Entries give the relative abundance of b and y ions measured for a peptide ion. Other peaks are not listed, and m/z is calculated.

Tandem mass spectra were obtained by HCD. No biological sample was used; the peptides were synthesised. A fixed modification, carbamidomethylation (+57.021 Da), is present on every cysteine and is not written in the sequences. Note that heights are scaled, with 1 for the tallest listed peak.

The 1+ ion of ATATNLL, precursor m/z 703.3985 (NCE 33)
173.092|0.93 = b2+
245.186|0.30 = y2+
345.177|0.80 = b4+
359.229|0.24 = y3+
459.220|0.57 = b5+
572.304|1.00 = b6+

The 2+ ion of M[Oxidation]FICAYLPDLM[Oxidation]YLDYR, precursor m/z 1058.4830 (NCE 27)
295.111|0.17 = b2+
338.182|0.11 = y2+
408.195|0.30 = b3+
453.209|0.02 = y3+
568.226|0.06 = b4+
639.263|0.08 = b5+
729.357|0.03 = y5+
802.326|0.19 = b6+
915.410|0.15 = b7+
989.476|0.03 = y7+
1201.556|1.00 = y9+
1314.640|0.28 = y10+
1477.703|0.27 = y11+
1548.740|0.15 = y12+
1708.771|0.21 = y13+

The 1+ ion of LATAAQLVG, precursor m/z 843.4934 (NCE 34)
175.108|0.13 = y2+
185.128|0.55 = b2+
286.176|0.70 = b3+
357.213|0.72 = b4+
428.250|0.95 = b5+
556.309|1.00 = b6+
669.393|0.43 = b7+